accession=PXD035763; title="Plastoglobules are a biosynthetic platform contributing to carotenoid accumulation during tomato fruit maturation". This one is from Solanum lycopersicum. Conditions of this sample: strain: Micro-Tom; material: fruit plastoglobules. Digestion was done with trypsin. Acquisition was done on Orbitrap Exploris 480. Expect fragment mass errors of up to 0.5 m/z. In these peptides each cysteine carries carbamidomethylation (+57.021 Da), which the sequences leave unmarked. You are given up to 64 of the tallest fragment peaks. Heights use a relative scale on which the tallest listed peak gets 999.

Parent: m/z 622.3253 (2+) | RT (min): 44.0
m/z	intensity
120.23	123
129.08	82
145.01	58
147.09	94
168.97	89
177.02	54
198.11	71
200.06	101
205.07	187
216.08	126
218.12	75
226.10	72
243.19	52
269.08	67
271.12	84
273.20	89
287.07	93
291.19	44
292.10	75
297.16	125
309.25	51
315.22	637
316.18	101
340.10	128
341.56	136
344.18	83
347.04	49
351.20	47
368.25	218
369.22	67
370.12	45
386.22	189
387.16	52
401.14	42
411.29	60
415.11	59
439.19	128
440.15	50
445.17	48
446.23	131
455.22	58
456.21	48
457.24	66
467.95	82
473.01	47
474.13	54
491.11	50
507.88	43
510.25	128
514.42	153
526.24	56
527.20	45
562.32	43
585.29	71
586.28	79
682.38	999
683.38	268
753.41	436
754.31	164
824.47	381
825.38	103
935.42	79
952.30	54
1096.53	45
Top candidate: FGSQAAPAGAAPAK 99%
Calculated monoisotopic mass: 1242.6357 Da
Precursor mass error: +0.3 ppm
Bond coverage: 13 of 13
Species: Solanum lycopersicum
Residues the ladder does not order: none
Fragment ions:
120.23	123	unassigned
129.08	82	y1-H2O
145.01	58	unassigned
147.09	94	y1
168.97	89	unassigned
177.02	54	a2
198.11	71	unassigned
200.06	101	y2-H2O
205.07	187	b2
216.08	126	unassigned
218.12	75	y2
226.10	72	unassigned
243.19	52	unassigned
269.08	67	unassigned
271.12	84	unassigned
273.20	89	unassigned
287.07	93	unassigned
291.19	44	unassigned
292.10	75	b3
297.16	125	y3-H2O
309.25	51	unassigned
315.22	637	y3
316.18	101	unassigned
340.10	128	unassigned
341.56	136	unassigned
344.18	83	unassigned
347.04	49	unassigned
351.20	47	unassigned
368.25	218	y4-H2O
369.22	67	unassigned
370.12	45	unassigned
386.22	189	y4
387.16	52	y4 isotope
401.14	42	unassigned
411.29	60	unassigned
415.11	59	unassigned
439.19	128	y5-H2O
440.15	50	unassigned
445.17	48	unassigned
446.23	131	unassigned
455.22	58	unassigned
456.21	48	unassigned
457.24	66	y5
467.95	82	unassigned
473.01	47	unassigned
474.13	54	b5-NH3
491.11	50	b5
507.88	43	unassigned
510.25	128	unassigned
514.42	153	y6
526.24	56	unassigned
527.20	45	unassigned
562.32	43	b6
585.29	71	y7
586.28	79	unassigned
682.38	999	y8
683.38	268	y8 isotope
753.41	436	y9
754.31	164	y9 isotope
824.47	381	y10
825.38	103	y10 isotope
935.42	79	y11-NH3
952.30	54	unassigned
1096.53	45	y13